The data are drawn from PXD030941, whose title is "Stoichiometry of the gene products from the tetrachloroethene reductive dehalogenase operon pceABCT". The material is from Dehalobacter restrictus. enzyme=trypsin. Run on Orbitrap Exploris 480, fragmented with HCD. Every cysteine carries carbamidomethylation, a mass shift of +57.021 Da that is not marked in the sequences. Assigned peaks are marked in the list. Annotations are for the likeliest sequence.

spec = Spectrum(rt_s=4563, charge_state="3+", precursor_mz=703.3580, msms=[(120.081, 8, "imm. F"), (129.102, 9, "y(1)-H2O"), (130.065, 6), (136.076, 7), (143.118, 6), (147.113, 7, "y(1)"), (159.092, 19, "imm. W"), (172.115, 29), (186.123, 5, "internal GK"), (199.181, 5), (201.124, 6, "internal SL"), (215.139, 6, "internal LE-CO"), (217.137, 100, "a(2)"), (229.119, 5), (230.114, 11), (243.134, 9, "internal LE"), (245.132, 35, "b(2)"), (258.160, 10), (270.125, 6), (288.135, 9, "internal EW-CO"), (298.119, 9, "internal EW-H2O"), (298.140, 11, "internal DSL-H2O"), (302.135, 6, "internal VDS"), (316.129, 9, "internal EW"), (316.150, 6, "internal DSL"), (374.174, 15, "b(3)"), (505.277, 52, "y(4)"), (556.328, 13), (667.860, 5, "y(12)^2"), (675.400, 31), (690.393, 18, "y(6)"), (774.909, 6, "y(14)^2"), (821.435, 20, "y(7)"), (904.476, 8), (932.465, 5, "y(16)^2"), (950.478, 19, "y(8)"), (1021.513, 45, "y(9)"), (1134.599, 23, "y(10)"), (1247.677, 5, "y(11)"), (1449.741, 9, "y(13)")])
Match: MLEWVDSLIAEMGKPNFK
Estimated confidence: very high
Could also be: -
Modified residues: none | Monoisotopic mass: 2107.0482 Da | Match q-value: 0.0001 | Source protein: Nickel-dependent hydrogenase large subunit (GQ588_03000, A0A857DEJ3) | Location: 392-409 | Residues the ladder does not order: M1-L2, G13-K14, P15-F17